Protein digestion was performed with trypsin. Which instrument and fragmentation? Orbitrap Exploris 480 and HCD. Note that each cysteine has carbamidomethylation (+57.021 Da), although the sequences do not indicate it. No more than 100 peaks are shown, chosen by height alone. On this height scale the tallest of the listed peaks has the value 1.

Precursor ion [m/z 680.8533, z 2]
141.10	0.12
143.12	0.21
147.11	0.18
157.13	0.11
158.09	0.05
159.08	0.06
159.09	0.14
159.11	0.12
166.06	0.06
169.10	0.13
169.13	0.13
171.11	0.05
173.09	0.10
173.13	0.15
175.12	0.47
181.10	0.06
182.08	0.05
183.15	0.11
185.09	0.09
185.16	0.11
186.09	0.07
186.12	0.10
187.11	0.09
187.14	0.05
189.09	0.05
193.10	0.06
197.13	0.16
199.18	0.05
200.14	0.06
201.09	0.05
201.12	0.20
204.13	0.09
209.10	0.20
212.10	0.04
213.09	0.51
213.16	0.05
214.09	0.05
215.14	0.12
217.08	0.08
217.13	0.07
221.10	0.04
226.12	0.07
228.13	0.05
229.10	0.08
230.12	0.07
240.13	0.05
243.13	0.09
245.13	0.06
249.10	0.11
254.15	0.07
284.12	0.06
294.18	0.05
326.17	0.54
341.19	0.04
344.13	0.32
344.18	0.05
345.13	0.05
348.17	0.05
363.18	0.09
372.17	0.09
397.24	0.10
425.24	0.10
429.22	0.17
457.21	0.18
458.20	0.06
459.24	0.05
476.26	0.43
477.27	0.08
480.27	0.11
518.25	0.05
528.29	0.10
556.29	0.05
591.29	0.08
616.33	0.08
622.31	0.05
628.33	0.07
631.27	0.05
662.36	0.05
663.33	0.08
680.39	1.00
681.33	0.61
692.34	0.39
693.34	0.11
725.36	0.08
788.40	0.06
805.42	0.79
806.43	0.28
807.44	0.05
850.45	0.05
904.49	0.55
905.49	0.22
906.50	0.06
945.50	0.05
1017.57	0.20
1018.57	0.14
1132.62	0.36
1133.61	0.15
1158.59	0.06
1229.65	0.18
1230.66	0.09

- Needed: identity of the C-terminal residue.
  Arginine (R).

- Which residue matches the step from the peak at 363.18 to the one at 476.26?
  The step is 113.08; leucine or isoleucine (L/I) has residue mass 113.08 and matches it.

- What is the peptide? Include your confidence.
  MPDLVITDIGMR [0.99]

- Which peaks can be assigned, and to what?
  y1 = 175.12; y3 = 363.18; y4 = 476.26; y5 = 591.29; y6 = 692.34; y7 = 805.42; y8 = 904.49; y9 = 1017.57; y10 = 1132.62; y11 = 1229.65; b2 = 229.10; b3 = 344.13; b4 = 457.21; b5 = 556.29; y1-NH3 = 158.09; y4-NH3 = 459.24; y7-NH3 = 788.40; a4 = 429.22; int. PDL = 326.17; int. PDLV = 425.24; b3+i = 345.13; y4+i = 477.27; y6+i = 693.34; y7+i = 806.43; y7+2i = 807.44; y10+i = 1133.61; y11+i = 1230.66

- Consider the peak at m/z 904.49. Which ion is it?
  It is y8 at m/z 904.49: the last 8 residues (VITDIGMR), charge 1+.

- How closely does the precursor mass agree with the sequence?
  m/z calculated: 680.8518. Resulting error: +2.2 ppm.